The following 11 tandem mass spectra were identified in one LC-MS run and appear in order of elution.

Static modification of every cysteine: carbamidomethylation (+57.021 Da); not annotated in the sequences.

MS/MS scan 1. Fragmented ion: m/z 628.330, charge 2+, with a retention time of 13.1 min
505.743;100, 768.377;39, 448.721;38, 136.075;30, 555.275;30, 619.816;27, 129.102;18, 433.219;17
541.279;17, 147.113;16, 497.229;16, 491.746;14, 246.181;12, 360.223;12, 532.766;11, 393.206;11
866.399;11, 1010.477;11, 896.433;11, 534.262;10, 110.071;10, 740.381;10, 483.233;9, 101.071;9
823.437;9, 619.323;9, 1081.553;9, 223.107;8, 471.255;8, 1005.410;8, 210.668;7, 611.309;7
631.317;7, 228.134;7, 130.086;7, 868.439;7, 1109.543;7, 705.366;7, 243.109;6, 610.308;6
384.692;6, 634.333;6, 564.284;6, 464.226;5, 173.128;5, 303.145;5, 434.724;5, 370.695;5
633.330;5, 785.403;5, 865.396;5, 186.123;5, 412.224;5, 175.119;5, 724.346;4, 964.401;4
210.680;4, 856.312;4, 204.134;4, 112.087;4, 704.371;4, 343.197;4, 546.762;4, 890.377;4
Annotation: y1 +K = 147.113, y2 +V = 246.181, y3 +N = 360.223, y7 = 823.437, y7++ = 412.224, b3 +[+42.0106]-AYR = 433.219, b5 +PT = 631.317, b6 +H = 768.377, b6++ = 384.692, b7 +Q = 896.433, b7++ = 448.721, b8 +N = 1010.477, b8++ = 505.743, b9 +V = 1109.543, b9++ = 555.275, y1-H2O = 129.102, y1-NH3 = 130.086, y3-NH3 = 343.197, y4-NH3 = 471.255, b8-NH3++ = 497.229, b9-NH3++ = 546.762, a6 = 740.381, a7 = 868.439, a9 = 1081.553, precursor-H2O++ = 619.323, precursor-NH3++ = 619.816, internal QN = 243.109, internal PTHQ = 464.226, immonium Q = 101.071, immonium H = 110.071, immonium R-NH3 = 112.087, immonium Y = 136.075
Peptide call: [+42.0106]-AYRPTHQNVK
Certainty: 0.99
Neutral mass: 1254.645 Da

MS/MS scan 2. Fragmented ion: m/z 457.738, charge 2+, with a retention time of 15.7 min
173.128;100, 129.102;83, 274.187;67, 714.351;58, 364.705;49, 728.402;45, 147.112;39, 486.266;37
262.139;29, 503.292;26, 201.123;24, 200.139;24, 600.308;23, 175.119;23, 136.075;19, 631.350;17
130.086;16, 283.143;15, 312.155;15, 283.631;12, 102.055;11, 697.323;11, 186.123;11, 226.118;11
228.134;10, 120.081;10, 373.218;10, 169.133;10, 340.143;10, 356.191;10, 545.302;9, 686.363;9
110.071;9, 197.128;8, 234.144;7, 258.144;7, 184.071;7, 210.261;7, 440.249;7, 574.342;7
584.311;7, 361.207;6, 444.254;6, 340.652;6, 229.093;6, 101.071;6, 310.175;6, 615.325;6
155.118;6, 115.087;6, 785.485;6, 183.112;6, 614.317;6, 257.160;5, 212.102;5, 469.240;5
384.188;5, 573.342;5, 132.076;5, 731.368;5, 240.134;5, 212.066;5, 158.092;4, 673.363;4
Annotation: y1 +R = 175.119, y2 +V = 274.187, y4 +PD = 486.266, y5 +N = 600.308, y6 +N = 714.351, b2 +SL = 201.123, y1-NH3 = 158.092, y2-NH3 = 257.160, y4-NH3 = 469.240, y6-NH3 = 697.323, b2-H2O = 183.112, a2 = 173.128, internal PDV = 312.155
Peptide call: SLNNPDVR
Certainty: 0.99
Neutral mass: 913.461 Da

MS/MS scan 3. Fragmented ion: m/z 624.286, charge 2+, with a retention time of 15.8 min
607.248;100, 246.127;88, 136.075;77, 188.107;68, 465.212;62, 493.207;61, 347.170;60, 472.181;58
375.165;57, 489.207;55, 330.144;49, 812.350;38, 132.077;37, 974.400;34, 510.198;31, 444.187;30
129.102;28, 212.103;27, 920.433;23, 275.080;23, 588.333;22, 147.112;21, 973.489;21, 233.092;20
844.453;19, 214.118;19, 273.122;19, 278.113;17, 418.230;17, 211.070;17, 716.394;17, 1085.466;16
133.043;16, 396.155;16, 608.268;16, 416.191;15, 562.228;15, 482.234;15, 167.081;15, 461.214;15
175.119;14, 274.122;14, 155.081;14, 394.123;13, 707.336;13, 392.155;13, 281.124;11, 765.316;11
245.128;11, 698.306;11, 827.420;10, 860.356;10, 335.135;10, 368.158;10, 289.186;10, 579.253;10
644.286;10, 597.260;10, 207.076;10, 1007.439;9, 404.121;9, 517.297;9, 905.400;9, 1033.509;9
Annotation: y1 +K = 147.112, y3 +AA = 289.186, y4 +E = 418.230, y5 +V = 517.297, y6 +A = 588.333, y7 +Q = 716.394, y8 +Q = 844.453, y9 +E = 973.489, b2 +NC = 275.080, b3 +E = 404.121, y1-H2O = 129.102, y8-NH3 = 827.420, immonium C(cam) = 133.043
Peptide call: NCEQQAVEAAK
Certainty: 0.90
Neutral mass: 1246.557 Da

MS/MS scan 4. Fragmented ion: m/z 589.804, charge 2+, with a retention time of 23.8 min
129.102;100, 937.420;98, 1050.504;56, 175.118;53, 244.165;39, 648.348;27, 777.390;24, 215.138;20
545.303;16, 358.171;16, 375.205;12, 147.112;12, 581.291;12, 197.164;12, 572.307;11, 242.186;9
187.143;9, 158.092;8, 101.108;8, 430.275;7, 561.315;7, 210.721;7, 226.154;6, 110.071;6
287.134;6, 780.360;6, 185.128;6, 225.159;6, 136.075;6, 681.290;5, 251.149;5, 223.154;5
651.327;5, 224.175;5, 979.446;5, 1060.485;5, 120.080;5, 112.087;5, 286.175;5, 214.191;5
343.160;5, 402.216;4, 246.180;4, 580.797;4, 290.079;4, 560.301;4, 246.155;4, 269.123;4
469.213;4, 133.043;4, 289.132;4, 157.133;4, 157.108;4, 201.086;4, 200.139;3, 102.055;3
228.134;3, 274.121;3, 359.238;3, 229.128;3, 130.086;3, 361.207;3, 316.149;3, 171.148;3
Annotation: y1 +R = 175.118, y2 +A = 246.155, y3 +I = 359.238, y4 +A = 430.275, y5 +M = 561.315, y6 +S = 648.348, y7 +E = 777.390, y8 +C = 937.420, y8++ = 469.213, y9 +L = 1050.504, b2 +KL = 242.186, b3 +C = 402.216, y1-H2O = 157.108, y1-NH3 = 158.092, y2-NH3 = 229.128, b2-H2O = 224.175, b2-NH3 = 225.159, a1 = 101.108, a2 = 214.191, precursor-H2O++ = 580.797, precursor-NH3++ = 581.291, internal AI-CO = 157.133, internal AI = 185.128, internal LC = 274.121, internal CE = 290.079, immonium E = 102.055, immonium R-NH3 = 112.087, immonium C(cam) = 133.043
Peptide call: KLCESMAIAR
Certainty: 0.99
Neutral mass: 1177.593 Da

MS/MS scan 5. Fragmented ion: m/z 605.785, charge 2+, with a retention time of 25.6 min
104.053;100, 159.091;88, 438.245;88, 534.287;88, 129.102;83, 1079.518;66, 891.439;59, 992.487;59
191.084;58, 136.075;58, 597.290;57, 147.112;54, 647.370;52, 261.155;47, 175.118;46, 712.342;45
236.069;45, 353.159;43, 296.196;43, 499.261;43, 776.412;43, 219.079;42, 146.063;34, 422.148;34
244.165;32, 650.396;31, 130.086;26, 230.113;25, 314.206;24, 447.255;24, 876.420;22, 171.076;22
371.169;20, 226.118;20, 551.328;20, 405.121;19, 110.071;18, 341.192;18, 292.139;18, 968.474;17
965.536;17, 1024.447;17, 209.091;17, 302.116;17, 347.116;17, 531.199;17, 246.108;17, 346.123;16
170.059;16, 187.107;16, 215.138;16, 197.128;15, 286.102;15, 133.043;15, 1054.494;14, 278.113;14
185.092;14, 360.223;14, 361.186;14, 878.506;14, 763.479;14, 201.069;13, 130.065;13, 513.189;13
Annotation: y1 +K = 147.112, y2 +N = 261.155, y3 +V = 360.223, y4 +S = 447.255, y5 +S = 534.287, y6 +I = 647.370, y7 +E = 776.412, y8 +D = 891.439, y9 +T = 992.487, y10 +S = 1079.518, b2 +MS = 219.079, y1-H2O = 129.102, y1-NH3 = 130.086, b2-H2O = 201.069, b3-H2O = 302.116, a2 = 191.084, internal TDE = 346.123, immonium M = 104.053
Peptide call: MSTDEISSVNK
Certainty: 0.99
Neutral mass: 1209.555 Da

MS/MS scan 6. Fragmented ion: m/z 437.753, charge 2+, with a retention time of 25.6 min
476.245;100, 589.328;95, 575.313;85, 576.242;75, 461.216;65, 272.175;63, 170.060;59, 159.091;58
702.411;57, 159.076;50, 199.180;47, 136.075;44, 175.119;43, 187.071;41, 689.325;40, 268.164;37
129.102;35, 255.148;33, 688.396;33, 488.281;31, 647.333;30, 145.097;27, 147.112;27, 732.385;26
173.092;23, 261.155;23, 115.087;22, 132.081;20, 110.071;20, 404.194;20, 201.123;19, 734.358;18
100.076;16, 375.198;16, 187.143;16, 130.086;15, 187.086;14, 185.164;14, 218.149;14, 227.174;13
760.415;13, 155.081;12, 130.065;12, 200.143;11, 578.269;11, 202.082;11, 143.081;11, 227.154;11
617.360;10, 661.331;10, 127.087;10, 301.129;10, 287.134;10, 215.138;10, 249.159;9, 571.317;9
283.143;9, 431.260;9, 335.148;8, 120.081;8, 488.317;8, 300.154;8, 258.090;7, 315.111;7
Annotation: y1 +R = 175.119, y3 +AE = 375.198, y4 +T = 476.245, y5 +L = 589.328, y6 +L = 702.411, b2 +AT = 173.092, y2-NH3 = 287.134, y5-H2O = 571.317, b2-H2O = 155.081, b3-H2O = 268.164, a2 = 145.097
Peptide call: ATLLTAER
Certainty: 0.99
Neutral mass: 873.491 Da

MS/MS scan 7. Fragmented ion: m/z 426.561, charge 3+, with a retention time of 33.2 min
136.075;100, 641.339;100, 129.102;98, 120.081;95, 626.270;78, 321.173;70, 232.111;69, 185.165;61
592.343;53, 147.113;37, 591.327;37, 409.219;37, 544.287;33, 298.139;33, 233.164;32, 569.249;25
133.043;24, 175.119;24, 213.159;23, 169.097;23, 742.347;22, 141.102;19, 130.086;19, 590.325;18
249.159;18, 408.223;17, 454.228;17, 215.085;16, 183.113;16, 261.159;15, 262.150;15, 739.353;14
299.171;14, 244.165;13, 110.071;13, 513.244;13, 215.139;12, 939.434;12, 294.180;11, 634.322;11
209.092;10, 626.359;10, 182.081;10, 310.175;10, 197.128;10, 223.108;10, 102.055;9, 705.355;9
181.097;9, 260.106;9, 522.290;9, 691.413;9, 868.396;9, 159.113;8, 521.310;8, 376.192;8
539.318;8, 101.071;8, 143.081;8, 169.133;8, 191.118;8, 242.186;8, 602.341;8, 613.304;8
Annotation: y1 +R = 175.119, y2 +S = 262.150, y3 +F = 409.219, y4 +C = 569.249, y5 +G = 626.270, y6 +I = 739.353, y7 +E = 868.396, y8 +A = 939.434, b2 +LK = 242.186, b5 +PAE = 539.318, b4-NH3++ = 197.128, b5-H2O = 521.310, b5-NH3 = 522.290, b5-H2O++ = 261.159, b7-H2O = 691.413, internal PAE = 298.139, immonium E = 102.055, immonium F = 120.081, immonium C(cam) = 133.043
Peptide call: LKPAEIGCFSR
Certainty: 0.99
Neutral mass: 1276.661 Da

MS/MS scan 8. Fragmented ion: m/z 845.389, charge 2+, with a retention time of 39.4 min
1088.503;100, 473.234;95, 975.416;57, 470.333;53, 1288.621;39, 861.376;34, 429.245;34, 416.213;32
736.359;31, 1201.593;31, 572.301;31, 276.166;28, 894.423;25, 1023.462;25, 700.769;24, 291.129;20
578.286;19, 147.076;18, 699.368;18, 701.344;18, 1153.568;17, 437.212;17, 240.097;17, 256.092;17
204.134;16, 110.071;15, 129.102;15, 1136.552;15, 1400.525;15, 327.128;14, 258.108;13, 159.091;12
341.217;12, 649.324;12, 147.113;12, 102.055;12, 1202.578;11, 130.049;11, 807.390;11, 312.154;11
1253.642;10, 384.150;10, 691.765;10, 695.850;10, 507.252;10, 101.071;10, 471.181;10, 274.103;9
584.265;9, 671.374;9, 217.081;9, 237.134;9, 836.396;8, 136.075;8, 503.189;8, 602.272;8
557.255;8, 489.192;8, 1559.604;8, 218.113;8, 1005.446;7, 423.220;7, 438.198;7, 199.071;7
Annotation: y1 +K = 147.113, y2 +G = 204.134, y4 +PD = 416.213, y5 +G = 473.234, y6 +V = 572.301, y7 +E = 701.344, y8 +C = 861.376, y9 +N = 975.416, y10 +L = 1088.503, y11 +I = 1201.593, y12 +S = 1288.621, b3 +GSE = 274.103, b5 +QS = 489.192, b6 +I = 602.272, y1-H2O = 129.102, b3-H2O = 256.092, b4-H2O = 384.150, b5-H2O = 471.181, b6-H2O = 584.265, internal SE-H2O = 199.071, internal SE = 217.081, internal EQ-H2O = 240.097, internal EQ = 258.108, internal GPDG = 327.128, internal ILN = 341.217, internal NCEV = 503.189, immonium Q = 101.071, immonium E = 102.055
Peptide call: GSEQSILNCEVGPDGK
Certainty: 0.99
Neutral mass: 1688.763 Da

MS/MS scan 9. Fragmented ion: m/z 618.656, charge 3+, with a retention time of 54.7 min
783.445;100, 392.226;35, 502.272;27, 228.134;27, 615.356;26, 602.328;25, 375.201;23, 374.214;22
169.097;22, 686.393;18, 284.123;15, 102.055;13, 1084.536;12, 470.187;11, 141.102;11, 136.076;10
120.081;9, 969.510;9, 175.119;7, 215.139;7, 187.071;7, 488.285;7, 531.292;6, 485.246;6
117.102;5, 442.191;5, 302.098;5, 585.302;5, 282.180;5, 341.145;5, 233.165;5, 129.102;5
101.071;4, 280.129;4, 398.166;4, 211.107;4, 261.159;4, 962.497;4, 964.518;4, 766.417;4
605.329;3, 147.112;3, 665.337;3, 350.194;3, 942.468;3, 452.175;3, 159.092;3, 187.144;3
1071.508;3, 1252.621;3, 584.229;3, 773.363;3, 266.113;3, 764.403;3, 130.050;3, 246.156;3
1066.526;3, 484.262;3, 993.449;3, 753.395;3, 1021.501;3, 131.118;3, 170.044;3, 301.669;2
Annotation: y1 +R = 175.119, y2 +A = 246.156, y4 +GA = 374.214, y5 +Q = 502.272, y6 +I = 615.356, y7 +A = 686.393, y8 +P = 783.445, y8++ = 392.226, y10 +GE = 969.510, y11 +D = 1084.536, y13 +PA = 1252.621, b2 +VQ = 228.134, b3 +F = 375.201, b4 +I = 488.285, b5 +N = 602.328, b9 = 942.468, b10 +E = 1071.508, y5-NH3 = 485.246, y8-NH3 = 766.417, y11-H2O = 1066.526, b2-NH3 = 211.107, b5-NH3 = 585.302, b7-NH3 = 753.395, internal PA-CO = 141.102, internal PA = 169.097, internal AD = 187.071, internal FI-CO = 233.165, internal FI = 261.159, internal PAI = 282.180, internal PAD = 284.123, internal DGE = 302.098, internal PADG = 341.145, internal NPAD = 398.166, internal PADGE = 470.187, immonium Q = 101.071, immonium E = 102.055, immonium F = 120.081
Peptide call: VQFINPADGEPAIQGAAR
Certainty: 0.99
Neutral mass: 1852.946 Da

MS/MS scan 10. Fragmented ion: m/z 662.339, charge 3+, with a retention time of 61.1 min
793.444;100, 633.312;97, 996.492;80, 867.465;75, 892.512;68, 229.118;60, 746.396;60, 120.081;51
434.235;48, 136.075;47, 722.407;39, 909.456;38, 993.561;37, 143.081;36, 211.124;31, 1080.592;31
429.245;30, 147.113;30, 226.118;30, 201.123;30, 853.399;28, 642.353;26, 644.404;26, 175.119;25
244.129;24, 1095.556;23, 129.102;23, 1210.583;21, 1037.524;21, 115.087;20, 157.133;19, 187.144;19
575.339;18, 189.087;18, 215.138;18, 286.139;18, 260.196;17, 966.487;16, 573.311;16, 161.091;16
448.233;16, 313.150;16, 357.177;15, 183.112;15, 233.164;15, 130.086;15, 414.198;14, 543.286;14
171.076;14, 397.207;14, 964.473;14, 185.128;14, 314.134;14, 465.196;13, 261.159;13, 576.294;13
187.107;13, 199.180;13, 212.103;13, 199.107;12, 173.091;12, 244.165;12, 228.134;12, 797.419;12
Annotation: y1 +K = 147.113, y4 +PNA = 429.245, y5 +N = 543.286, y6 +V = 642.353, y8 +PQ = 867.465, y8++ = 434.235, b2 +ST = 189.087, b4 +FE = 465.196, y1-H2O = 129.102, y1-NH3 = 130.086, y2-NH3 = 201.123, b2-H2O = 171.076, a2 = 161.091, internal PDT = 314.134, internal ELN = 357.177, immonium F = 120.081
Peptide call: STFELNPDTLPQVNPNAK
Certainty: 0.90
Neutral mass: 1983.995 Da
Apparently also in the isolation window: AATSTVAFSDLLK [z=2] - b2 = 143.081, b3 = 244.129, y2 = 260.196, y5 = 575.339, y6 = 722.407, y7 = 793.444, y8 = 892.512, y9 = 993.561, y10 = 1080.592

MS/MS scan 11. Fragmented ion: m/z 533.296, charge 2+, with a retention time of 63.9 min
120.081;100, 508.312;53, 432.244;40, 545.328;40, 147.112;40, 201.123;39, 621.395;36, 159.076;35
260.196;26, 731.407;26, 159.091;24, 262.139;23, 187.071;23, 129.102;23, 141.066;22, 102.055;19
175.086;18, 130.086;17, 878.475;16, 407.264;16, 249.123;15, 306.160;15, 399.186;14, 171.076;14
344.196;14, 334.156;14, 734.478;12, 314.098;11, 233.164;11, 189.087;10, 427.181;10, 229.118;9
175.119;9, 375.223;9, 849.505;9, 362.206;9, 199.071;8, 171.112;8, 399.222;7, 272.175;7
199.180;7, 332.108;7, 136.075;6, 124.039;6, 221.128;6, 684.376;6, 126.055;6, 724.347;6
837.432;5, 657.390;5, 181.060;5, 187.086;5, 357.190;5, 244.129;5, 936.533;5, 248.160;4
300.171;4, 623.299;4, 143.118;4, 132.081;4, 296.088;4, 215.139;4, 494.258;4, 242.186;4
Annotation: y1 +K = 147.112, y2 +L = 260.196, y3 +F = 407.264, y4 +T = 508.312, y5 +I = 621.395, y6 +L = 734.478, y7 +D = 849.505, y8 +S = 936.533, b3 +ESD = 332.108, y1-H2O = 129.102, y1-NH3 = 130.086, y2-H2O = 242.186, b2-H2O = 199.071, b3-H2O = 314.098, b4-H2O = 427.181, a1 = 102.055, a2 = 189.087, internal ITF-H2O = 344.196, internal ITF = 362.206, immonium F = 120.081
Peptide call: ESDLITFLK
Certainty: 0.99
Neutral mass: 1064.577 Da
Apparently also in the isolation window: GEFWLGLDK [z=2] - b2 = 187.071, y2 = 262.139, y3 = 375.223, y4 = 432.244, y5 = 545.328, y6 = 731.407, y7 = 878.475

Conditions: Sample from Actinia fragacea. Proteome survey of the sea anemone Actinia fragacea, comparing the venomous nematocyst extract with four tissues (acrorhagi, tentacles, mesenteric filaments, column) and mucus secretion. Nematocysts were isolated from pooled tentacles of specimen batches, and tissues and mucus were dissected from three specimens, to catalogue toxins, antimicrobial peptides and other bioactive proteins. The sample: material: nematocysts; extract: SDT buffer protein extract, trypsin digest. Protein cleavage by trypsin. These spectra were measured on Q Exactive HF.